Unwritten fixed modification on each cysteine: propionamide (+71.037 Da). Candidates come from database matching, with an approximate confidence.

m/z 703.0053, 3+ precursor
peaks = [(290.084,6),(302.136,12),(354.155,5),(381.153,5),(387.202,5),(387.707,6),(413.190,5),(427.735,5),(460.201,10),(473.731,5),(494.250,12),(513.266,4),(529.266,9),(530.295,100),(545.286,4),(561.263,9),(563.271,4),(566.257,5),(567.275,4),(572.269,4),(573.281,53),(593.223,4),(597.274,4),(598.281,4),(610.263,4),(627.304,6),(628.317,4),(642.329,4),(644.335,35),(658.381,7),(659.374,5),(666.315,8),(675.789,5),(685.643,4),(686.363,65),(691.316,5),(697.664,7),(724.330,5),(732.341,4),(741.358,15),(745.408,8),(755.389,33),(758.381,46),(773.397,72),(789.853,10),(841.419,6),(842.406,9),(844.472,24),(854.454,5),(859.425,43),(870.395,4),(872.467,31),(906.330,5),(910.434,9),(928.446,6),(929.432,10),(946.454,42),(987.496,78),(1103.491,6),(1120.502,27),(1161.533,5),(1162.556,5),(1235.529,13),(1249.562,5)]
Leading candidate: CREILSVDCSTNNPSQAK, 0.99
Formula: C84H143N27O32S2
Precursor error: +5.1 ppm
Intensity explained: 83%
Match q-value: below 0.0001
Protein: Clusterin (CLU, P10909)
Position in protein: 305-322
Protein's organism: Homo sapiens
Order not fixed by the main ion series: C1-E3, P14-K18
What each peak is: 530.295 (y5), 644.335 (y6), 758.381 (y7), 859.425 (y8), 946.454 (y9), 473.731 (y9 2+), 1120.502 (y10), 1235.529 (y11), 460.201 (b3), 573.281 (b4), 686.363 (b5), 773.397 (b6), 387.202 (b6 2+), 872.467 (b7), 987.496 (b8), 494.250 (b8 2+), 1161.533 (b9), 732.341 (b12 2+), 513.266 (y5-NH3), 627.304 (y6-NH3), 741.358 (y7-NH3), 841.419 (y8-H2O), 842.406 (y8-NH3), 928.446 (y9-H2O), 929.432 (y9-NH3), 1103.491 (y10-NH3), 755.389 (b6-H2O), 854.454 (b7-H2O), 427.735 (b7-H2O 2+), 572.269 (b9-H2O 2+), 666.315 (b11-H2O 2+), 545.286 (a4), 844.472 (a7), 302.136 (internal SVD)

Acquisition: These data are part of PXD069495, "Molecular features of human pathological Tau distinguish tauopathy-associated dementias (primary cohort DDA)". The analysed material came from Homo sapiens. Proteins were digested with trypsin. For these measurements the instrument was timsTOF Pro.